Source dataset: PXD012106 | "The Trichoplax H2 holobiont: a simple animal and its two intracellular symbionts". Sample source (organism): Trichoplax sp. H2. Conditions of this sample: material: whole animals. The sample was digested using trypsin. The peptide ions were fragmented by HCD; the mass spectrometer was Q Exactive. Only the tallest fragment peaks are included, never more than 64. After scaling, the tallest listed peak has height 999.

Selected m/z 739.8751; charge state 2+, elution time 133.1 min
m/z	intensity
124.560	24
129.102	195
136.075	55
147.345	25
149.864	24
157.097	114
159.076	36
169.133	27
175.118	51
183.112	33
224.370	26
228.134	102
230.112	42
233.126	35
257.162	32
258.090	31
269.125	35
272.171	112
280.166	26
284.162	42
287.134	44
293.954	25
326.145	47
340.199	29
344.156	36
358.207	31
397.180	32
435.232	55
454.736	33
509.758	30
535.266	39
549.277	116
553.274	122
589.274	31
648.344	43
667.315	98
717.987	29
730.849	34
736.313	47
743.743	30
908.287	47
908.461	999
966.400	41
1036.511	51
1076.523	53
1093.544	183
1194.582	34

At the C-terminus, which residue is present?
R = arginine.

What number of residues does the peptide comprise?
14 residues.

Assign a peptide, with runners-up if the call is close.
GVAGTGQPYVNYPR
Estimated probability: 99%

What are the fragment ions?
y1 at 175.118, y2 at 272.171, y3 at 435.232, y4 at 549.277, y5 at 648.344, y7 at 908.461, y7²⁺ at 454.736, y8 at 1036.511, y9 at 1093.544, y10 at 1194.582, b2 at 157.097, b3 at 228.134, y9-NH3 at 1076.523, b7-H2O at 553.274, a2 at 129.102, int(GT) at 159.076, int(AGT) at 230.112, int(TGQ-H2O) at 269.125, int(TGQ) at 287.134, int(GTGQ) at 344.156, immonium Y at 136.075

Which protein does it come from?
DDHD domain-containing protein (TRIADDRAFT_31284, B3S952, Trichoplax adhaerens), residues 440 to 453.